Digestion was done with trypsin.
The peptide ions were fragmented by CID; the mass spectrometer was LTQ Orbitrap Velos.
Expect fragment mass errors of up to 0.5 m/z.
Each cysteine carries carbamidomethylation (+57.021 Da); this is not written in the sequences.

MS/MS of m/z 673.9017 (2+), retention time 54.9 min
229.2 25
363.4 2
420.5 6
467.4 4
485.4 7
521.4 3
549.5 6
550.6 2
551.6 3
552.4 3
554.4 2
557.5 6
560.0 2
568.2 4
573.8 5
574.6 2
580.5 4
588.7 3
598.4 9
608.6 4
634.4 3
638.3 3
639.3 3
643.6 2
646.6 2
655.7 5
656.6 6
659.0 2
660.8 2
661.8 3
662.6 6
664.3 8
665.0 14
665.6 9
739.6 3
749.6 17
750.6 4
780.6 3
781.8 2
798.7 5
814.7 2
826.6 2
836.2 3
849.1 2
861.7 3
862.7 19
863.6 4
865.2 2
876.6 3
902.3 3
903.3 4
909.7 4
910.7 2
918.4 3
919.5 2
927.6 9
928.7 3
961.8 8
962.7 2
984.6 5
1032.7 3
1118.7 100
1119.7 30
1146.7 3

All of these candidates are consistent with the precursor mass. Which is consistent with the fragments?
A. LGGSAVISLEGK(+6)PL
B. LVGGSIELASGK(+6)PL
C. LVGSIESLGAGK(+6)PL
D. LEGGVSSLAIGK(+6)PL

Result: A, LGGSAVISLEGK(+6)PL. In terms of matched b and y ions, the counts are 18 for A, 11 for B, 10 for C and 10 for D.

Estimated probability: 99%
Interpreted peaks:
229.2	y2
363.4	y3
420.5	y4
467.4	b6-H2O
485.4	b6
549.5	y5
550.6	y5 isotope
580.5	b7-H2O
598.4	b7
662.6	y6
665.0	parent-H2O++
749.6	y7
750.6	y7 isotope
780.6	b9-H2O
798.7	b9
862.7	y8
863.6	y8 isotope
909.7	b10-H2O
910.7	b10-H2O isotope
927.6	b10
928.7	b10 isotope
961.8	y9
962.7	y9 isotope
984.6	b11
1032.7	y10
1118.7	b12